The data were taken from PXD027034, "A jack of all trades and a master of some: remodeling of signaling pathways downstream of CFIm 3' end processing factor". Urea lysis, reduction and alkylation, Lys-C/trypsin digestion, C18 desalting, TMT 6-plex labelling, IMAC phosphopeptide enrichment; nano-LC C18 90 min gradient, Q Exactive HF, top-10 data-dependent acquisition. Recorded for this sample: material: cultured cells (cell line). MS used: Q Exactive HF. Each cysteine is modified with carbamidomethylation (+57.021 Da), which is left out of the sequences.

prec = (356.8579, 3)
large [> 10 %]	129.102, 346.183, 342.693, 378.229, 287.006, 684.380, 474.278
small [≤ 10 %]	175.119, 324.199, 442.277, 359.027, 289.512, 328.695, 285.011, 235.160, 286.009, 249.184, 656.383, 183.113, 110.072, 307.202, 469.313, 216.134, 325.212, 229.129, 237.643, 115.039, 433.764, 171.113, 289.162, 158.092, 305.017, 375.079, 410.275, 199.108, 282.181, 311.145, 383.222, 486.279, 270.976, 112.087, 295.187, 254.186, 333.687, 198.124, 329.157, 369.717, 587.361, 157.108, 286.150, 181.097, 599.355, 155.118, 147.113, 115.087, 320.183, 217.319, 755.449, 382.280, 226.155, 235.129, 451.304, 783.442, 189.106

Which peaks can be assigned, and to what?
y3+	346.183
y7-H3PO4++	378.229
y4+	474.278
y1+	175.119
parent-H3PO4+++	324.199
y8-H3PO4++	442.277
y6-H3PO4++	328.695
y6-H3PO4+	656.383
b2+	216.134
y4-NH3++	229.129
y4++	237.643
y2+	289.162
y1-NH3+	158.092
b2-NH3+	199.108
imm(R-NH3)	112.087
b2-H2O+	198.124
y3-NH3+	329.157
y5+	587.361
y1-H2O+	157.108
y7-H3PO4+	755.449

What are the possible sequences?
* SKVS[Phospho]LKGNR, probability 0.99

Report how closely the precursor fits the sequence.
Using the theoretical m/z of 356.8569, one obtains an error of +2.8 ppm.

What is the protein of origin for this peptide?
Bcl-2-associated transcription factor 1 (BCLAF1, Q9NYF8), residues 440 to 448.

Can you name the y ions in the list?
y1, y2, y3, y4 and y5.